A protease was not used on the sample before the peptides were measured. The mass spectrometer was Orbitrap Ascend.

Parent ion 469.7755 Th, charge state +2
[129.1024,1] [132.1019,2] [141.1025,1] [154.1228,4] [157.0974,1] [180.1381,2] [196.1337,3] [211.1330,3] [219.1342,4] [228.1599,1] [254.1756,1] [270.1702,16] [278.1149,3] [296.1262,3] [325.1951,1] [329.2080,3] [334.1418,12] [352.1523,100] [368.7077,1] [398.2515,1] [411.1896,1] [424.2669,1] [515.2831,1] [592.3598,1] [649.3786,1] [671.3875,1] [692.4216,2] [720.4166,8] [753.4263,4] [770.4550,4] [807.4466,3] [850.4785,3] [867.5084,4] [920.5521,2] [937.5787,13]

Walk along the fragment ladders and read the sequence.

Precursor record: m/z 469.7755 | charge 2+ | neutral mass 937.536 Da.

y series, C-terminal end first, starting from the mass of water plus a proton (19.018):
y1 132.1019: +113.0841 = L/I
y2 219.1342: +87.0323 = S
y? 515.2831: +296.1489 = an unresolved gap
y? 671.3875: +156.1044 = R
y? 770.4550: +99.0675 = V
y? 867.5084: +97.0534 = P
Remainder from the last y ion to MH+: 71.04 = A

The b ladder begins at 1.007 (a proton) and is read from the N-terminus:
b? 424.2669: +423.2596 = an unresolved gap
b? 592.3598: +168.0929 = perhaps A + P (order unknown)
b? 720.4166: +128.0568 = Q
b? 807.4466: +87.0300 = S
Mass difference, last b ion to MH+ minus H2O: 113.09 = L/I

The steps fix APVR{168.0929}QSL, where a mass stands for residues that they leave open. L stands for leucine or isoleucine, which have the same mass.

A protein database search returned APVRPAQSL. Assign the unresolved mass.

PA accounts for the 168.0929 gap (calc. 168.090).
The whole peptide comes to 937.535 Da, against 937.536 measured.

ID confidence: 0.99
Labelled peaks: 132.10 (y1) | 219.13 (y2) | 515.28 (y5) | 671.39 (y6) | 770.46 (y7) | 867.51 (y8) | 424.27 (b4) | 592.36 (b6) | 720.42 (b7) | 807.45 (b8) | 753.43 (y7-NH3) | 850.48 (y8-NH3) | 141.10 (a2) | 692.42 (a7)